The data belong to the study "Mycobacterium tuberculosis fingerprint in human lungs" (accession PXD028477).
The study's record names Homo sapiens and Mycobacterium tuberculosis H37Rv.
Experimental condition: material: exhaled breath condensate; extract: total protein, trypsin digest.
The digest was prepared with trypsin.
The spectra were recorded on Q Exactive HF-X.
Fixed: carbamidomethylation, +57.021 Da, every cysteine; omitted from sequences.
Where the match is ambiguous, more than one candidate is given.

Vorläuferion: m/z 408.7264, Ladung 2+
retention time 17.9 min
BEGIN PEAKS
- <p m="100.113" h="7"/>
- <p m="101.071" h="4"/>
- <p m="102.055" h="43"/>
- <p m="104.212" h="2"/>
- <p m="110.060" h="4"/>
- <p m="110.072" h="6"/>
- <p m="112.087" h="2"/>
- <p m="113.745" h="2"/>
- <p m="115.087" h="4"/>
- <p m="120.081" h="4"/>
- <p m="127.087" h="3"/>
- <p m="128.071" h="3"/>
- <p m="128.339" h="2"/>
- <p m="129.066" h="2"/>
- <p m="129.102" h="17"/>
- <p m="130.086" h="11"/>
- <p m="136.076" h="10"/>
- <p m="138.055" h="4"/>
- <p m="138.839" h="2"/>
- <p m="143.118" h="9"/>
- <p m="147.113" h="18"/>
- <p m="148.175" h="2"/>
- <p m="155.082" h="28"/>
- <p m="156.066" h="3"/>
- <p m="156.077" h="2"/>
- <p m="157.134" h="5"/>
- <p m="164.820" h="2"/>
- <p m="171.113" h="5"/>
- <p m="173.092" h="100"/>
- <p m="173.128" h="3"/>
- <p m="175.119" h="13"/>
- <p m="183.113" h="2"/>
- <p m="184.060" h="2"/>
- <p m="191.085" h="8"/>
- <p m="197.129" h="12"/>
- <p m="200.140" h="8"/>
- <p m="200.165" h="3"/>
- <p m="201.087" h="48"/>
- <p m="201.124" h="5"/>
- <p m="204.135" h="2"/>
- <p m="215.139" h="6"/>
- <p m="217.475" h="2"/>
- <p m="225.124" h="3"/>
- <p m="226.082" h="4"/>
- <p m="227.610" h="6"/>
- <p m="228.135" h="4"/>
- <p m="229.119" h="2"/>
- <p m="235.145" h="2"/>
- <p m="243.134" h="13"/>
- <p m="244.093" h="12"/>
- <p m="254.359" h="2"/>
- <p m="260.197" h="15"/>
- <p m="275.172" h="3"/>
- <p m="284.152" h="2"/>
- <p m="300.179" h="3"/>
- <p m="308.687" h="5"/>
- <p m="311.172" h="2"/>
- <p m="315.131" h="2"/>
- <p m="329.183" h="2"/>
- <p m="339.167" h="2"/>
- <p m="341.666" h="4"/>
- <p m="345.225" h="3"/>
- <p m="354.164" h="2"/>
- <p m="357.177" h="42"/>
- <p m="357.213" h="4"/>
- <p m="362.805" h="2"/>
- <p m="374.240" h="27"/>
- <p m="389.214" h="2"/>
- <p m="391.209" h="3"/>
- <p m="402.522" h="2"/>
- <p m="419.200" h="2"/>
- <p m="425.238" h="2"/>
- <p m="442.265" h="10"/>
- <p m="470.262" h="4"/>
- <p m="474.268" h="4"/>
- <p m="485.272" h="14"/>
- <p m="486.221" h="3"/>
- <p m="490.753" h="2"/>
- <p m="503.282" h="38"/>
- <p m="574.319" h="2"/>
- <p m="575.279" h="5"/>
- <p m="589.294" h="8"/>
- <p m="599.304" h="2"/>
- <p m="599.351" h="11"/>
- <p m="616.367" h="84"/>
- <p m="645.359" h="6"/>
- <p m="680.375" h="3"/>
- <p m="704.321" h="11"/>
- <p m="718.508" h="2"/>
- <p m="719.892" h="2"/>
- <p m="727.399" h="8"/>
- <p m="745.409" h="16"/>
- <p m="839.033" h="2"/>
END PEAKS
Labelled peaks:
y1 +K 147.11
y2 +I 260.20
y3 +N 374.24
y4 +E 503.28
y5 +I 616.37
y5^2 308.69
y6 +E 745.41
b2 +AE 201.09
y1-18 129.10
y1-17 130.09
y3-17 357.21
y4-18 485.27
y6-18 727.40
a2 173.09
internal NI-28 200.14
internal EI-28 215.14
internal EI-18 225.12
internal EN-18 226.08
internal NI 228.14
internal EI 243.13
internal EN 244.09
internal IEN-18 339.17
internal IEN 357.18
internal IENI 470.26
internal EIEN 486.22
imm(E) 102.06
Best match: AEIENIK
Match confidence: near certain
Other contenders: none
Modifications: none; Calculated monoisotopic mass: 815.4389 Da; Explained intensity: 66%